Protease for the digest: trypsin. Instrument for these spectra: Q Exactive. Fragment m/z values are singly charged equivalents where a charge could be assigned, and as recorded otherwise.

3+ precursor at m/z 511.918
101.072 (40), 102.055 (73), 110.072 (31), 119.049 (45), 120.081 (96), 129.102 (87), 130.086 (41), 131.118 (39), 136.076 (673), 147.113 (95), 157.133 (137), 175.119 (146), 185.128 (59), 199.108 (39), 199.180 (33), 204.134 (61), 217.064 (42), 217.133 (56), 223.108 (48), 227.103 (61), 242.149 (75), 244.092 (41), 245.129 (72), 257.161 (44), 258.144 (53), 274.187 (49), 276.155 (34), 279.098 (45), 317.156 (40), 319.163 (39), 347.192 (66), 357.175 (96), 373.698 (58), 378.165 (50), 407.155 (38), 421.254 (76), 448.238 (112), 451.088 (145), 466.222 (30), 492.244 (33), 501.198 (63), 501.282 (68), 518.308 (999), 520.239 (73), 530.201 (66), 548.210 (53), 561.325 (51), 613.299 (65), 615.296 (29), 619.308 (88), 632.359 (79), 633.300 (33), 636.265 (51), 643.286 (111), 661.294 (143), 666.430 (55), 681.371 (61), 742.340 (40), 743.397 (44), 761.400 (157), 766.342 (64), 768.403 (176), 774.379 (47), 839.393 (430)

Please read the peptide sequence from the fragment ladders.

Given a precursor m/z of 511.918 and a charge of 3+, the neutral mass equals 1532.732 Da.

y series, reading in from the C-terminus, initial value water plus a proton (19.018):
y1 175.119: +156.101 = R
y2 274.187: +99.068 = V
y3 421.254: +147.067 = F
y4 518.308: +97.054 = P
y5 681.371: +163.063 = Y
y6 768.403: +87.032 = S
End of the y ladder to MH+: 765.34 = residues left unassigned

b ions read from the N-terminal end; the starting point is a proton (1.007):
b2 242.149: +241.142 = maybe L/I + Q; order not shown
b3 357.175: +115.026 = D
b4 520.239: +163.064 = Y
b5 619.308: +99.069 = V
b6 766.342: +147.034 = M(+15.99)

The steps fix [241.142 Da]DYVM[Oxidation]SYPFVR, where a mass stands for residues that they leave open.

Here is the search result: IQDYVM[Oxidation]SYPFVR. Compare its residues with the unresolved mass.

241.142: IQ, 241.143 by calculation
Peptide mass: 1532.733 Da (calculated).

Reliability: firm
Identified fragments:
175.119	y1
274.187	y2
421.254	y3
518.308	y4
681.371	y5
768.403	y6
242.149	b2
357.175	b3
520.239	b4
619.308	b5
766.342	b6
257.161	y2-NH3
501.282	y4-NH3
492.244	a4
217.133	int. PF-CO
244.092	int. QD
245.129	int. PF
279.098	int. DY
378.165	int. DYV
407.155	int. QDY
101.072	Imm-Q
120.081	Imm-F
136.076	Imm-Y